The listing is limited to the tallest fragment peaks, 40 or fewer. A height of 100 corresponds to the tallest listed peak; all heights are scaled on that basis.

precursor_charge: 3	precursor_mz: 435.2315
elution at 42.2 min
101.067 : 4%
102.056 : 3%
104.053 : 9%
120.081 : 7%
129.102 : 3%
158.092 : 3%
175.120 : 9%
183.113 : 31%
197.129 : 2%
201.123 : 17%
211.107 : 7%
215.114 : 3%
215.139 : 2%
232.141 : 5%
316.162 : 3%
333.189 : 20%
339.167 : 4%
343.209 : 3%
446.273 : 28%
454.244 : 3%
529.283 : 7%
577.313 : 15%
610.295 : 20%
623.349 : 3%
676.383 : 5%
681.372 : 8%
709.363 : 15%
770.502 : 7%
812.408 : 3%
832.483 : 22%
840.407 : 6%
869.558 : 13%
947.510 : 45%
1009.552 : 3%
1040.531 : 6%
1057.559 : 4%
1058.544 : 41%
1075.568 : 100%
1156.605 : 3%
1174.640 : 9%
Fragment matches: y1 (175.120), y2 (232.141), y3 (333.189), y4 (446.273), y5 (577.313), y6 (676.383), y7 (832.483), y8 (947.510), y9 (1075.568), y10 (1174.640), y1-NH3 (158.092), y2-NH3 (215.114), y3-NH3 (316.162), y9-H2O (1057.559), y9-NH3 (1058.544), y9-H2O(2+) (529.283), b2-H2O (211.107), b3-H2O (339.167), b5-H2O (610.295), b6-H2O (709.363), b7-H2O (840.407), a1 (102.056), a2 (201.123), internal LT-H2O (197.129), internal LT (215.139), Imm-M (104.053)
ID: EVQDRVMLTGR, probability 99%
PTMs: none; Formula: C53H94N18O18S; Monoisotopic mass: 1302.6714 Da; Precursor mass error: +1.0 ppm; Intensity explained: 81%; Source protein: Protein yippee-like 5 (YPEL5, P62699); Residues: 55-65; Taxon: Homo sapiens; Observed mass: 1302.673 Da

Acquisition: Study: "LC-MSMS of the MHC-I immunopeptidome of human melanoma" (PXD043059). Species of origin: Homo sapiens. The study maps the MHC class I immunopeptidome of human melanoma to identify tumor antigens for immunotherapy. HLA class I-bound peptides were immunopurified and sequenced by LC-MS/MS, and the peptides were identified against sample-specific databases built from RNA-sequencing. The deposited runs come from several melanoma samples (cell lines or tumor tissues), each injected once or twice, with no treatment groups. Conditions of this sample: extract: MHC class I immunoprecipitated peptides. No protease was added before measurement. Mass spectrometer: orbitrap.